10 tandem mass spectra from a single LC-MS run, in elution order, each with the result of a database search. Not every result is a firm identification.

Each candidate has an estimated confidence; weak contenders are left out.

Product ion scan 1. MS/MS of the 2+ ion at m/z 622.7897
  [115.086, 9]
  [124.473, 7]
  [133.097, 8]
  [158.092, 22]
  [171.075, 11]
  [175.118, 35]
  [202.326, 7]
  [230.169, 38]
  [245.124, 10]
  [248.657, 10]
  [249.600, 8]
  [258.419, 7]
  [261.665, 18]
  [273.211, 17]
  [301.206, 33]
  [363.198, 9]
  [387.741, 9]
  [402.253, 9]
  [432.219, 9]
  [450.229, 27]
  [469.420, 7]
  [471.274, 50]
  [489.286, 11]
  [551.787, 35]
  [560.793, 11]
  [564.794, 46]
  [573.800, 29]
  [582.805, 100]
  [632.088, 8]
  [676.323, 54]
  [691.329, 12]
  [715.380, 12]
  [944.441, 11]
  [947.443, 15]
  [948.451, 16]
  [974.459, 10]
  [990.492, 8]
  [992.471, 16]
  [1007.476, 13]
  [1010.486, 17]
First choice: [TMT6plex]-ATS[Phospho]PESTSR
Estimated probability: 0.95
Monoisotopic mass: 1243.5649 Da; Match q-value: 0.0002; Order taken from the database: P4-E5, T7-S8
Fragment matches:
y6: 676.323
b3-H3PO4: 471.274
intact tag: 230.169
y1: 175.118
b1: 301.206
precursor-H3PO4 2+: 573.800
y4: 450.229
y1-NH3: 158.092
a1: 273.211
y2-NH3: 245.124
b2: 402.253
y3: 363.198
y4-H2O: 432.219

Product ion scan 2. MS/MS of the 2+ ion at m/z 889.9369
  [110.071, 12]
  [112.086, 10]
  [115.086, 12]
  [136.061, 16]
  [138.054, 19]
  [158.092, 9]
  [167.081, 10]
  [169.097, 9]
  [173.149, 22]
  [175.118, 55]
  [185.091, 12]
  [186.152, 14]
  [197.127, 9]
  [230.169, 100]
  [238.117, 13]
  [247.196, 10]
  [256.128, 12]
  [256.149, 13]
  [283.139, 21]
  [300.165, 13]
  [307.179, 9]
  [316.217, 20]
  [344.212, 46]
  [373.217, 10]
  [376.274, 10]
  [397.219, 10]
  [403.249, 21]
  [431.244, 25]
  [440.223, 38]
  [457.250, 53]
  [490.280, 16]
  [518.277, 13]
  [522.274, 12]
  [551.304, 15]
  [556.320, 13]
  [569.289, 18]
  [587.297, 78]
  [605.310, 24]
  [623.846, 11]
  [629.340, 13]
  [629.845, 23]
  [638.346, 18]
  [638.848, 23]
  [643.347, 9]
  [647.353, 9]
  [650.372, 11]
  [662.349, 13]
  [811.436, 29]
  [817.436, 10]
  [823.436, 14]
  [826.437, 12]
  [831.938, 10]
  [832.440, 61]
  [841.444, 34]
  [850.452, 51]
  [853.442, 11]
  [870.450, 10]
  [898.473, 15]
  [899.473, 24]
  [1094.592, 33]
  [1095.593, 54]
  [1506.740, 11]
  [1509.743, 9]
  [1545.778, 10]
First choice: [TMT6plex]-NSSS[Phospho]PVSPASVPGQR
Estimated probability: 0.95
Monoisotopic mass: 1777.8563 Da; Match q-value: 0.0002; Order taken from the database: P5-V6, P8-A9, P12-Q14
Fragment matches:
intact tag: 230.169
b4-H3PO4: 587.297
y1: 175.118
y4: 457.250
b1: 344.212
y4-NH3: 440.223
y11: 1094.592
y8: 811.436
b2: 431.244
a2: 403.249
int. PGQ: 283.139
a1: 316.217
a3: 490.280
y9: 898.473
int. SPA-H2O: 238.117
b3: 518.277
y5: 556.320
int. SPA: 256.128
immonium R-NH3: 112.086
b7-H3PO4: 870.450
y8-H2O 2+: 397.219
y1-NH3: 158.092
y6: 643.347

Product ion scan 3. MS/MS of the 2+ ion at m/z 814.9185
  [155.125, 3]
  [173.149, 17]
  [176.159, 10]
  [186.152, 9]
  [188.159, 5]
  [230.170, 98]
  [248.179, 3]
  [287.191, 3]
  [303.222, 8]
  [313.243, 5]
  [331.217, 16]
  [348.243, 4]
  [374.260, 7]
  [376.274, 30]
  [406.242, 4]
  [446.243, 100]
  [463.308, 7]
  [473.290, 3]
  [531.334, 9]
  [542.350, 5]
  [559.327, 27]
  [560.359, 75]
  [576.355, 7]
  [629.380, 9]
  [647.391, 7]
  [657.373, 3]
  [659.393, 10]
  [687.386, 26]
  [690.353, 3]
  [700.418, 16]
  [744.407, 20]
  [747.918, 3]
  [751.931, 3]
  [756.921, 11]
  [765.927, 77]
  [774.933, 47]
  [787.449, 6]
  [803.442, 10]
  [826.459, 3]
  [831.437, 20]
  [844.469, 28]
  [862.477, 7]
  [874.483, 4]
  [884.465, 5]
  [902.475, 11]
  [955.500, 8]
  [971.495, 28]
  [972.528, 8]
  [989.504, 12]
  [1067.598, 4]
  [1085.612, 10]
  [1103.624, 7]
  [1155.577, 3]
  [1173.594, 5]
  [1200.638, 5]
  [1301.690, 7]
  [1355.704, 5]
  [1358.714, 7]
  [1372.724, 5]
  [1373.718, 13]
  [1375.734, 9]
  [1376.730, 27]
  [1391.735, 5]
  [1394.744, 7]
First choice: [TMT6plex]-TDLQGSAS[Phospho]PSK[TMT6plex]
Estimated probability: 0.99
Monoisotopic mass: 1627.8224 Da; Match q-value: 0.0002; Order taken from the database: none
Fragment matches:
b2: 446.243
intact tag: 230.170
precursor-H3PO4 2+: 765.927
y3: 560.359
y1: 376.274
y7-H3PO4: 844.469
b8-H3PO4: 971.495
b3: 559.327
b4: 687.386
b6: 831.437
b5: 744.407
b1: 331.217
y5-H3PO4: 700.418
b7: 902.475
y9-H3PO4: 1085.612
a4: 659.393
a6: 803.442
a3: 531.334
y4-H3PO4: 629.380
y8-H3PO4: 972.528
a1: 303.222
y2: 463.308
y6-H3PO4: 787.449
b7-H2O: 884.465
y10-H3PO4: 1200.638
y3-H2O: 542.350
a7: 874.483
b10-H3PO4: 1155.577

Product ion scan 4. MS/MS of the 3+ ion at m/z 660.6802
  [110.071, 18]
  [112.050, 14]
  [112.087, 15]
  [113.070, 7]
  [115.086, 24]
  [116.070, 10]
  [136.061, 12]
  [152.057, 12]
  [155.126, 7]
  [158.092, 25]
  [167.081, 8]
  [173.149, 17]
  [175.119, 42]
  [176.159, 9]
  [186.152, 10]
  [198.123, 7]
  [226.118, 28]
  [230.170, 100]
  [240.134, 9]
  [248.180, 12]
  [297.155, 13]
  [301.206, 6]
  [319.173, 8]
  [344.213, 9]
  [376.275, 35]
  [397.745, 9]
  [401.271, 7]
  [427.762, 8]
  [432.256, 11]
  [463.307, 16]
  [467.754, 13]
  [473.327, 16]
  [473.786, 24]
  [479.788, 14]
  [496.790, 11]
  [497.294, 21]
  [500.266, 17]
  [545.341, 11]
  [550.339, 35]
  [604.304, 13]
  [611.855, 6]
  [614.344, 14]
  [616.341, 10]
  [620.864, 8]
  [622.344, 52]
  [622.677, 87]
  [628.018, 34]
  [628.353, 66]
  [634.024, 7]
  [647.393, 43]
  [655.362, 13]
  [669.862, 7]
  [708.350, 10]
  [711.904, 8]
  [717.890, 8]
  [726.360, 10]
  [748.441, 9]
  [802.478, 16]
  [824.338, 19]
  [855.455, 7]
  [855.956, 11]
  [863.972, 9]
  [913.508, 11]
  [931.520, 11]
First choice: [TMT6plex]-GRAPS[Phospho]RDEGSLLLGSR
Estimated probability: 0.80
Could also be: [TMT6plex]-GRAPSRDEGS[Phospho]LLLGSR (prob. 0.10)
Too few site-determining ions to place the modification firmly.
Fragment matches for the leading candidate:
intact tag: 230.170
precursor-H3PO4 3+ iso1: 628.353
y1: 175.119
precursor-H3PO4 3+: 628.018
y1-NH3: 158.092
y8: 802.478
immonium R-NH3: 112.087
y9: 931.520
y4: 432.256
y5: 545.341
y9-H2O: 913.508
y3: 319.173

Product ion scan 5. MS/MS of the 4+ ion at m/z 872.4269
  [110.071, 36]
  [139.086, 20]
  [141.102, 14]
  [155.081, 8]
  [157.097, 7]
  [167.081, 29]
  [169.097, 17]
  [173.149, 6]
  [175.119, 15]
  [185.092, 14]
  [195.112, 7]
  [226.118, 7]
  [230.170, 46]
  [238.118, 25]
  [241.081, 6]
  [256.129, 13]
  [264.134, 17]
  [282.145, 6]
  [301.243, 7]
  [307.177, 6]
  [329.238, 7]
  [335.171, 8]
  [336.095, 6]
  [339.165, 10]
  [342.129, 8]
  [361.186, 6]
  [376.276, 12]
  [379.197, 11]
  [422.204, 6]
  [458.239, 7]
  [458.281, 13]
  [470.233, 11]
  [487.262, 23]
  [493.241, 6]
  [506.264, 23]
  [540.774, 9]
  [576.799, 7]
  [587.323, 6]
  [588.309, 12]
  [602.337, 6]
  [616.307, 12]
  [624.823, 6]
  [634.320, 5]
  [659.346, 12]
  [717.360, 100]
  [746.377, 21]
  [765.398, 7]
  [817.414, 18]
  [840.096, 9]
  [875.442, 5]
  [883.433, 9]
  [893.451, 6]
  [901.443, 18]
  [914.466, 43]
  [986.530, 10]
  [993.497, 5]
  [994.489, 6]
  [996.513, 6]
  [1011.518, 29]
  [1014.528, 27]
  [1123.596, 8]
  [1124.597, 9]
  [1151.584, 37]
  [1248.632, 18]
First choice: [TMT6plex]-VESGDPSLHPPPSPGTPSATPAS[Phospho]PPASATPSQR
Estimated probability: 0.80
Could also be: [TMT6plex]-VESGDPSLHPPPSPGTPSAT[Phospho]PASPPASATPSQR (prob. 0.10); [TMT6plex]-VESGDPSLHPPPSPGT[Phospho]PSATPASPPASATPSQR (prob. 0.05)
Too few site-determining ions to place the modification firmly.
Fragment matches for the leading candidate:
b5: 717.360
intact tag: 230.170
y9: 914.466
b9: 1151.584
immonium H: 110.071
y10: 1011.518
int. PS-H2O: 167.081
b8: 1014.528
int. PGT-H2O: 238.118
y4: 487.262
y10 2+: 506.264
y7: 746.377
b10: 1248.632
y8: 817.414
b7: 901.443
int. PA: 169.097
int. PPS-H2O: 264.134
y1: 175.119
int. PA-CO: 141.102
int. PS: 185.092
b2: 458.281
int. PGT: 256.129
y6: 659.346
y5: 588.309
int. PPPS: 379.197
y4-NH3: 470.233
a8: 986.530
int. PSPG: 339.165
b7-H2O: 883.433
y11-H3PO4 2+: 540.774
a9 iso1: 1124.597
a9: 1123.596
int. PG: 155.081
int. PS-CO: 157.097
b1: 329.238
a1: 301.243
b13 2+: 765.398
int. PP: 195.112
y10-NH3: 994.489
int. PPS: 282.145
int. PAS[Phospho]: 336.095
b8-H2O: 996.513
b4: 602.337
b10 2+: 624.823

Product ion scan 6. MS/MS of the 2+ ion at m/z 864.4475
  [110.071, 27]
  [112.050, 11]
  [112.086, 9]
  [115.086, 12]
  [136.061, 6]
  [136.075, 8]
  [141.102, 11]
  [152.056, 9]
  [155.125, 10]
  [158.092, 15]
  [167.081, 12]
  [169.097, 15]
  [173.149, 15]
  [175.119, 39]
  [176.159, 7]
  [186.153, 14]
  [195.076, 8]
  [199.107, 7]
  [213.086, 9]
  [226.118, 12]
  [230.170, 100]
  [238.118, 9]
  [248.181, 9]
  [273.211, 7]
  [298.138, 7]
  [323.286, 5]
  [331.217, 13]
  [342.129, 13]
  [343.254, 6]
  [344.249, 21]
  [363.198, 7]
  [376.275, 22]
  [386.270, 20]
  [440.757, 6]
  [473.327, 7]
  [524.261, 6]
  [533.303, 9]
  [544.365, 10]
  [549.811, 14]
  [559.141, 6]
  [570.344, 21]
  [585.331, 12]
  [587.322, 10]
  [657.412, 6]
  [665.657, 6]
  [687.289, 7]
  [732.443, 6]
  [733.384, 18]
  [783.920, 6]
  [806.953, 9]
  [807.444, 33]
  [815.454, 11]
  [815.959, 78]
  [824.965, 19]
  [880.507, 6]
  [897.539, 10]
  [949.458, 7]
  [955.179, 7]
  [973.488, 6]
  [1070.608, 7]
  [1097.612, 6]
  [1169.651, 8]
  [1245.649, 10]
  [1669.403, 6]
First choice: [TMT6plex]-RLLS[Phospho]TDAEAVSTR
Estimated probability: 0.95
Could also be: [TMT6plex]-RLLST[Phospho]DAEAVSTR (prob. 0.05)
Too few site-determining ions to place the modification firmly.
Monoisotopic mass: 1726.8818 Da; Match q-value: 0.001; Order taken from the database: L2-S4, T5-D6, A7-E8, A9-V10, S11-T12
Fragment matches for the leading candidate:
intact tag: 230.170
y1: 175.119
b1: 386.270
y7: 733.384
y1-NH3: 158.092
precursor-H3PO4 2+: 815.454
b6-H3PO4: 897.539
immonium R-NH3: 112.086
y5: 533.303
y3: 363.198
y9: 949.458
b8-H3PO4: 1097.612

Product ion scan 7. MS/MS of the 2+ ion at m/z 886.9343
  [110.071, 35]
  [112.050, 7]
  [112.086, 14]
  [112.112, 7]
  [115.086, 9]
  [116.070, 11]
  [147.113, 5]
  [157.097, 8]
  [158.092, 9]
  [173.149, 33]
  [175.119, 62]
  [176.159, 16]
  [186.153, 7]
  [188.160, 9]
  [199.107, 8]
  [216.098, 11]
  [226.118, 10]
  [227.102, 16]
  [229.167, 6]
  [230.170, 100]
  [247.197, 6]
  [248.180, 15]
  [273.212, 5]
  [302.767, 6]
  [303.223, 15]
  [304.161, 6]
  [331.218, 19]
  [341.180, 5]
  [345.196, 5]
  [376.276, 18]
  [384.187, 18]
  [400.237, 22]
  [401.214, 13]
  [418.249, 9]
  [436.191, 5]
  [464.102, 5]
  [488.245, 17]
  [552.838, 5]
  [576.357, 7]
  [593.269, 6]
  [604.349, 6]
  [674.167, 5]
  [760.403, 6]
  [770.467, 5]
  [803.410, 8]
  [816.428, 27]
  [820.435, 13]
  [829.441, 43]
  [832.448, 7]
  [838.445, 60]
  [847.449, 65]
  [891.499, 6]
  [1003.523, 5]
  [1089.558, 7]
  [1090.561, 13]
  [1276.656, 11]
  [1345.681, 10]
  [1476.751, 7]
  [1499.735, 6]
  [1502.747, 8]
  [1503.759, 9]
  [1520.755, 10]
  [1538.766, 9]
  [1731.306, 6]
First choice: [TMT6plex]-TSSVSSIS[Phospho]QVSPER
Estimated probability: 0.40
Could also be: [TMT6plex]-TSSVS[Phospho]SISQVSPER (prob. 0.30); [TMT6plex]-TSS[Phospho]VSSISQVSPER (prob. 0.15); [TMT6plex]-TSSVSS[Phospho]ISQVSPER (prob. 0.10)
Too few site-determining ions to place the modification firmly.
Fragment matches for the leading candidate:
intact tag: 230.170
y1: 175.119
b2-H2O: 400.237
b1: 331.218
y3-NH3: 384.187
y4: 488.245
a1: 303.223
immonium R-NH3: 112.086
y3: 401.214
y1-NH3: 158.092
b2: 418.249
a4: 576.357
b6-H2O: 760.403
y2: 304.161
b7: 891.499
b4: 604.349

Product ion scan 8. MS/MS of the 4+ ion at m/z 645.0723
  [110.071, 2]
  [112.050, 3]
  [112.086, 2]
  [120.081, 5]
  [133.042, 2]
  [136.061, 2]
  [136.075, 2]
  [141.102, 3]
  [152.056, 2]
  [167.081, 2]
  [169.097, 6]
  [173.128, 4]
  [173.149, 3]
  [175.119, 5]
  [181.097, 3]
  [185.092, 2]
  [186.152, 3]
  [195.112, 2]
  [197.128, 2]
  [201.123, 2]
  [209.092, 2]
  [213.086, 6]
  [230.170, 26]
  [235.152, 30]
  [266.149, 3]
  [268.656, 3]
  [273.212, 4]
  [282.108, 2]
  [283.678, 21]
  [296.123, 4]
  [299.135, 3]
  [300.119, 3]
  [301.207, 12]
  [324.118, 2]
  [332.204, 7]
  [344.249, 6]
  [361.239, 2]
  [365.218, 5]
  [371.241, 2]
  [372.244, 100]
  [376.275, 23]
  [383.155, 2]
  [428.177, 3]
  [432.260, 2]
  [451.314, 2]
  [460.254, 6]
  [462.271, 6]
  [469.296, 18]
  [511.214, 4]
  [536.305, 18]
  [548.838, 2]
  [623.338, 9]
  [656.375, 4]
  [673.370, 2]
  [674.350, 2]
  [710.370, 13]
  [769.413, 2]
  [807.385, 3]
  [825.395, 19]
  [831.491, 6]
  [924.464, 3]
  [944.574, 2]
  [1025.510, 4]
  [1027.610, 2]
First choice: [TMT6plex]-AAPPPPALT[Phospho]PDSQTVDSSC[Carbamidomethyl]K[TMT6plex]
Estimated probability: 0.80
Could also be: [TMT6plex]-AAPPPPALTPDS[Phospho]QTVDSSC[Carbamidomethyl]K[TMT6plex] (prob. 0.15)
Too few site-determining ions to place the modification firmly.
Fragment matches for the leading candidate:
b2: 372.244
intact tag: 230.170
y1: 376.275
y5: 825.395
b3: 469.296
y2: 536.305
y4: 710.370
b1: 301.207
y3: 623.338
a2: 344.249
b7: 831.491
int. PD: 213.086
int. AP: 169.097
int. PPPPA: 460.254
y7: 1025.510
int. TV-CO: 173.128
a1: 273.212
int. PDSQ: 428.177
int. PDS: 300.119
y6: 924.464
y5-H2O: 807.385
int. APP: 266.149
y2 2+: 268.656
int. AP-CO: 141.102
immonium C(cam): 133.042
b9-H3PO4: 1027.610
int. PDS-H2O: 282.108
int. TV: 201.123
int. PD-CO: 185.092
int. PP: 195.112
b8: 944.574

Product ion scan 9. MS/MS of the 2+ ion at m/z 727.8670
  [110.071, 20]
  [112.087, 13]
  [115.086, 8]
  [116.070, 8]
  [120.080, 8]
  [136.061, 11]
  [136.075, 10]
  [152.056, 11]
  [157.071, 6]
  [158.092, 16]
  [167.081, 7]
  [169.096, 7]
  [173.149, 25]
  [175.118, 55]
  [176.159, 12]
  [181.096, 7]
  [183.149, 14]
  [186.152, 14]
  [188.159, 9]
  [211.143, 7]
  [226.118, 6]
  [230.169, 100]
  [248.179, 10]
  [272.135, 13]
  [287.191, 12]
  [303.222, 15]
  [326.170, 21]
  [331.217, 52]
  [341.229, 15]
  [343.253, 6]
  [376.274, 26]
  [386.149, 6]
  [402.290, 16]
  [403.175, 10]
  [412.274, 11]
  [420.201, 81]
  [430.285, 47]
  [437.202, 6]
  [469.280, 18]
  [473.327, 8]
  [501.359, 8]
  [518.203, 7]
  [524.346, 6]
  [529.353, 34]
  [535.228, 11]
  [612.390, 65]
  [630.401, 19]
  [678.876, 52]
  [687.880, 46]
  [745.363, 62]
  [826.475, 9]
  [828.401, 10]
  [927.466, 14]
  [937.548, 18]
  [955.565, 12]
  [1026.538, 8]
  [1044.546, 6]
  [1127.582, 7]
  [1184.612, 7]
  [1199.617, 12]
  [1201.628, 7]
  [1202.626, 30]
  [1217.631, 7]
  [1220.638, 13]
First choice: [TMT6plex]-TVVT[Phospho]PLDMNR
Estimated probability: 0.99
Monoisotopic mass: 1453.7203 Da; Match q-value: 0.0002; Order taken from the database: P5-L6, M8-N9
Fragment matches:
intact tag: 230.169
y3: 420.201
b4-H3PO4: 612.390
y6: 745.363
y1: 175.118
precursor-H3PO4 2+: 678.876
b1: 331.217
b2: 430.285
b3: 529.353
int. PLD: 326.170
b7-H3PO4: 937.548
y1-NH3: 158.092
a2: 402.290
a1: 303.222
int. PL-CO: 183.149
y8-H3PO4: 927.466
y2-NH3: 272.135
immonium R-NH3: 112.087
b2-H2O: 412.274
y4: 535.228
y3-NH3: 403.175
y7-H3PO4: 828.401
y9-H3PO4: 1026.538
a3: 501.359
int. PL: 211.143
y4-NH3: 518.203

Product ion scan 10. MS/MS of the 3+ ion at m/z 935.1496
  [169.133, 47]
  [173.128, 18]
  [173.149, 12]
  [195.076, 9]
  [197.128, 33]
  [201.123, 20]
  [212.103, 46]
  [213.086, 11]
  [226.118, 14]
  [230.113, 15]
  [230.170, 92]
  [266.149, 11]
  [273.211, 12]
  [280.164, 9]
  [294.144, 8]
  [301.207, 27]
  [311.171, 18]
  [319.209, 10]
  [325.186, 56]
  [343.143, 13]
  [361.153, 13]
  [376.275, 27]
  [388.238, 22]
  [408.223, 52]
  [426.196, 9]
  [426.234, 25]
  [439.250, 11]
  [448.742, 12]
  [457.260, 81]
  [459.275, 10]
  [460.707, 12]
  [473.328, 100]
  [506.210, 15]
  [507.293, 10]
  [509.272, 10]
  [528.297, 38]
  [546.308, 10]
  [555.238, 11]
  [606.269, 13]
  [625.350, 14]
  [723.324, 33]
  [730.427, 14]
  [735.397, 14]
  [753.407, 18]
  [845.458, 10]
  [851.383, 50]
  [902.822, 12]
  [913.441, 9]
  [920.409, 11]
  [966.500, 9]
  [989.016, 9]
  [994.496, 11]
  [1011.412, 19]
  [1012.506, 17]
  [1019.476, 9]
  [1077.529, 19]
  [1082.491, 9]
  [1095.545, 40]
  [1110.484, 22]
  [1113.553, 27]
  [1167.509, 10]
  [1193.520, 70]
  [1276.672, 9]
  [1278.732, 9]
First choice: [TMT6plex]-ASAS[Phospho]PDRIPSLPQETVDQEPK[TMT6plex]
Estimated probability: 0.60
Could also be: [TMT6plex]-ASASPDRIPSLPQET[Phospho]VDQEPK[TMT6plex] (prob. 0.30); [TMT6plex]-ASASPDRIPS[Phospho]LPQETVDQEPK[TMT6plex] (prob. 0.05)
Too few site-determining ions to place the modification firmly.
Fragment matches for the leading candidate:
y2: 473.328
intact tag: 230.170
b4-H3PO4: 528.297
b5: 723.324
y1: 376.275
b1: 301.207
int. SLPQ: 426.234
b2: 388.238
b5-H3PO4: 625.350
y4: 730.427
a1: 273.211
b7-H3PO4 2+: 448.742
b3: 459.275
y5: 845.458

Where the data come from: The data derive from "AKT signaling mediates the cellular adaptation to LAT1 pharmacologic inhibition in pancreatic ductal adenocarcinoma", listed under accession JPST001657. Sample from Homo sapiens. Cleavage enzyme: trypsin. The experiment used Q Exactive as its mass spectrometer.